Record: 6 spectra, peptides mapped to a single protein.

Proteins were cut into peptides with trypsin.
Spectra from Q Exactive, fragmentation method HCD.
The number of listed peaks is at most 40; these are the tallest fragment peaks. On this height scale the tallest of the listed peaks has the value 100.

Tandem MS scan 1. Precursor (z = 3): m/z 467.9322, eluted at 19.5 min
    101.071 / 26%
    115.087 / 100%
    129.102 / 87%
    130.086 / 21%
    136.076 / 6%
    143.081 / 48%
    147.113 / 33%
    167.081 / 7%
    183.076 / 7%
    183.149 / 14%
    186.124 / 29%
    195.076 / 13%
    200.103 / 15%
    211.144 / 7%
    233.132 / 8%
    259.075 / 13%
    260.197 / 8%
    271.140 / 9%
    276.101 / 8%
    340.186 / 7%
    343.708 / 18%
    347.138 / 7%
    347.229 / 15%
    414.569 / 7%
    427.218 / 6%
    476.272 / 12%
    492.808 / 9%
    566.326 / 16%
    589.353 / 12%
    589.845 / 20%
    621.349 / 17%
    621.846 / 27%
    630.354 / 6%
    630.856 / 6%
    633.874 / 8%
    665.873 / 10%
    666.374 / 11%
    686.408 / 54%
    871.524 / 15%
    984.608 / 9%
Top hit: AAQM(+15.99)LGKPIESLK
Confidence: 99%
Peak assignments: y_1 147.113, y_2 260.197, y_3 347.229, y_4 476.272, y_5 589.353, y_6 686.408, y_6^2+ 343.708, y_8 871.524, y_9 984.608, y_9^2+ 492.808, y_10^2+ 566.326, y_11^2+ 630.354, y_12^2+ 665.873, b_2 143.081, b_3 271.140, y_1-18 129.102, y_1-17 130.086, y_11-18^2+ 621.349, y_11-17^2+ 621.846, y_12-64^2+ 633.874, a_2 115.087, int(PI-28) 183.149, int(GK) 186.124, int(AQ) 200.103, int(PI) 211.144, int(QM(+15.99)) 276.101, int(PIE) 340.186, int(AQM(+15.99)) 347.138, int(PIES) 427.218, Q immonium 101.071, y_11^2+ isotope 630.856, y_12^2+ isotope 666.374

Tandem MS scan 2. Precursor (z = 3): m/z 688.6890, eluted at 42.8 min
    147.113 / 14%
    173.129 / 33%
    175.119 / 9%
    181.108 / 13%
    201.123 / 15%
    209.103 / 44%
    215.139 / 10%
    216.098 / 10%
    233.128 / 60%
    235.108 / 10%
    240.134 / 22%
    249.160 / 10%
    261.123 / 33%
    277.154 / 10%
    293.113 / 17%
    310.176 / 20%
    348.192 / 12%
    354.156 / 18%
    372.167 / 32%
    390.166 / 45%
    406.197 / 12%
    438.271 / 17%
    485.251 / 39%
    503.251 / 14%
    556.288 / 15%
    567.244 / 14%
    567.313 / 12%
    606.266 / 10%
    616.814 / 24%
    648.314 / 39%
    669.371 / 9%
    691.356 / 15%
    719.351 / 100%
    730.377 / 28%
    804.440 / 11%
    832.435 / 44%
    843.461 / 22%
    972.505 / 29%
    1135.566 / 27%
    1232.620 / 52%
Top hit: HAYIYALPYEIYEKYK
Confidence: 99%
Peak assignments: y_1 147.113, y_2 310.176, y_3 438.271, y_4 567.313, y_5 730.377, y_6 843.461, y_7 972.505, y_8 1135.566, y_9 1232.620, y_9^2+ 616.814, b_2 209.103, b_3 372.167, b_4 485.251, b_5 648.314, b_6 719.351, b_7 832.435, b_3-18 354.156, a_2 181.108, a_6 691.356, a_7 804.440, int(PY-28) 233.128, int(AY) 235.108, int(YI-28) 249.160, int(PY) 261.123, int(YI) 277.154, int(YE) 293.113, int(AYI) 348.192, int(PYE) 390.166, int(YEI) 406.197, int(LPYE) 503.251

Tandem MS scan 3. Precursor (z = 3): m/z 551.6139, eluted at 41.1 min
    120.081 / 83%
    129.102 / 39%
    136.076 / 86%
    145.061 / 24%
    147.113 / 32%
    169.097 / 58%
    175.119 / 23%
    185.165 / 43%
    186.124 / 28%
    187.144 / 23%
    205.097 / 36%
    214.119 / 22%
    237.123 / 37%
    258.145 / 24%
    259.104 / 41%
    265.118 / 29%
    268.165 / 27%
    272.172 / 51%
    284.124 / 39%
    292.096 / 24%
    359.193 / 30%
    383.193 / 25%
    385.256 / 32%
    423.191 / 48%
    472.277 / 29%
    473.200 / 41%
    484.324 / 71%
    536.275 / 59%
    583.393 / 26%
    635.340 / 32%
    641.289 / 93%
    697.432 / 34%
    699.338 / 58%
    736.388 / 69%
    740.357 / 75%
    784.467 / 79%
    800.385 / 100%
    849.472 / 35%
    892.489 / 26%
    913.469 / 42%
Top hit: SGNVDPAVITYLM(+15.99)EK
Confidence: 99%
Peak assignments: y_1 147.113, y_3 423.191, y_4 536.275, y_5 699.338, y_6 800.385, y_7 913.469, b_2 145.061, b_3 259.104, b_5 473.200, b_7 641.289, b_8 740.357, y_1-18 129.102, y_2-18 258.145, y_3-64 359.193, y_4-64 472.277, y_5-64 635.340, y_6-64 736.388, y_7-64 849.472, int(PA) 169.097, int(NV-28) 186.124, int(NV) 214.119, int(TY-28) 237.123, int(TY) 265.118, int(PAV) 268.165, int(DPA) 284.124, int(VDPA) 383.193, Y immonium 136.076

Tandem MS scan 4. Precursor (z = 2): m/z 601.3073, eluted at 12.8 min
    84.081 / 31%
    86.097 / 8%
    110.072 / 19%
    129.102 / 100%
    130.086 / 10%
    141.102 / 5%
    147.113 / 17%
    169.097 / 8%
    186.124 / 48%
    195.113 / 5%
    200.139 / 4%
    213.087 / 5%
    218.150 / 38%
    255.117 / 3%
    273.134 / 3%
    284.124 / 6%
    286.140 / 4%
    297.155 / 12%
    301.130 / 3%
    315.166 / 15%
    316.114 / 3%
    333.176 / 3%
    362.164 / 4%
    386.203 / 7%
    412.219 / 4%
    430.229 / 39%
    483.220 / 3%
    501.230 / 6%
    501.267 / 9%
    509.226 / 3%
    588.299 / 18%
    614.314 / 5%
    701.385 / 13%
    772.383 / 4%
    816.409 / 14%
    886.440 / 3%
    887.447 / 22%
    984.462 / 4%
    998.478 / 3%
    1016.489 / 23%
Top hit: GKEADISAPDAK
Confidence: 99%
Peak assignments: y_1 147.113, y_2 218.150, y_3 333.176, y_4 430.229, y_5 501.267, y_6 588.299, y_7 701.385, y_8 816.409, y_9 887.447, y_10 1016.489, b_2 186.124, b_3 315.166, b_4 386.203, b_5 501.230, b_6 614.314, b_8 772.383, b_10 984.462, y_1-18 129.102, y_1-17 130.086, y_2-18 200.139, y_4-18 412.219, y_6-17^2+ 286.140, y_10-18 998.478, b_2-17 169.097, b_3-18 297.155, b_5-18 483.220, int(PD) 213.087, int(APD) 284.124, int(EAD) 316.114, K-17 immonium 84.081, L/I immonium 86.097

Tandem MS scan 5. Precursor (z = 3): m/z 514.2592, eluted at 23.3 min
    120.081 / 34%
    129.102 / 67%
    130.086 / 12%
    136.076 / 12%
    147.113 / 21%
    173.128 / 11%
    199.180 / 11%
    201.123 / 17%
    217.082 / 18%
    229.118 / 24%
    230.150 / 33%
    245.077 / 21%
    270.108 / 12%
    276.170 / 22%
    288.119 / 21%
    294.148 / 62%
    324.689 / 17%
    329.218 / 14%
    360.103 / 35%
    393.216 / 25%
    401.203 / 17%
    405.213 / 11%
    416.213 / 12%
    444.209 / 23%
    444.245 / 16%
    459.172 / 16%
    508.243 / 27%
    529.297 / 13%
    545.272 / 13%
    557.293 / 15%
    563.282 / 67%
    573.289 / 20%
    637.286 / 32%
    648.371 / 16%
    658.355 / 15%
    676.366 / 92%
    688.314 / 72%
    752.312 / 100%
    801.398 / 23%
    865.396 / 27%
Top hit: FKESAIIDEDVM(+15.99)K
Confidence: 99%
Peak assignments: y_1 147.113, y_2 294.148, y_3 393.216, y_4 508.243, y_5 637.286, y_6 752.312, y_7 865.396, b_2 276.170, b_3 405.213, b_5 563.282, b_6 676.366, y_1-18 129.102, y_1-17 130.086, y_2-64 230.150, y_3-64 329.218, y_4-64 444.245, y_5-64 573.289, y_6-64 688.314, y_7-64 801.398, b_5-18 545.272, b_6-18 658.355, a_6 648.371, int(ID-28) 201.123, int(ES) 217.082, int(ID) 229.118, int(DE) 245.077, int(ESA-18) 270.108, int(ESA) 288.119, int(DED) 360.103, int(ESAI) 401.203, int(KESA) 416.213, int(DEDV) 459.172, F immonium 120.081

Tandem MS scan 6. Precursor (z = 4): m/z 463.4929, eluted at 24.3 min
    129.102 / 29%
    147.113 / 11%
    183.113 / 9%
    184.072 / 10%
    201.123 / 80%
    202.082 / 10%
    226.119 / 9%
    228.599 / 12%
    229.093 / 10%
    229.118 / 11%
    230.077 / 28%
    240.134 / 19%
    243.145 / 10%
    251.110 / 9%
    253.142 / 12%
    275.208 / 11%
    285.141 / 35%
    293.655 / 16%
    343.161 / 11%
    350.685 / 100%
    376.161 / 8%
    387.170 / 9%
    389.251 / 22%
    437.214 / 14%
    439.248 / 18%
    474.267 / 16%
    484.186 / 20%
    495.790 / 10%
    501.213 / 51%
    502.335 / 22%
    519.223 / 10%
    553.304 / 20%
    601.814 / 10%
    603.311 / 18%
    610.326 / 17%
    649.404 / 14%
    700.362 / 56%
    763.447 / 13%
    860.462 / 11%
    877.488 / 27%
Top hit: EKM(+15.99)NINDINNFLNKK
Confidence: 99%
Peak assignments: y_1 147.113, y_2 275.208, y_3 389.251, y_4 502.335, y_5 649.404, y_6 763.447, y_7 877.488, y_7^2+ 439.248, y_8^2+ 495.790, y_9^2+ 553.304, y_10^2+ 610.326, b_4 519.223, y_1-18 129.102, y_7-17 860.462, y_10-17^2+ 601.814, b_2-18 240.134, b_3-18 387.170, b_4-18 501.213, b_4-18^2+ 251.110, int(IND) 343.161, int(NNF) 376.161

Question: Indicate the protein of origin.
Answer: Acetate kinase (ackA, O52594, Acetivibrio thermocellus).

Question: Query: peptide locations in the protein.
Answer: FKESAIIDEDVMK (99-111), HAYIYALPYEIYEKYK (158-173), AAQMLGKPIESLK (191-203), SGNVDPAVITYLMEK (242-256), EKMNINDINNFLNKK (257-271), GKEADISAPDAK (363-374).

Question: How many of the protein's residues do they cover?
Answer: Of 399 residues, they cover 84 (21%).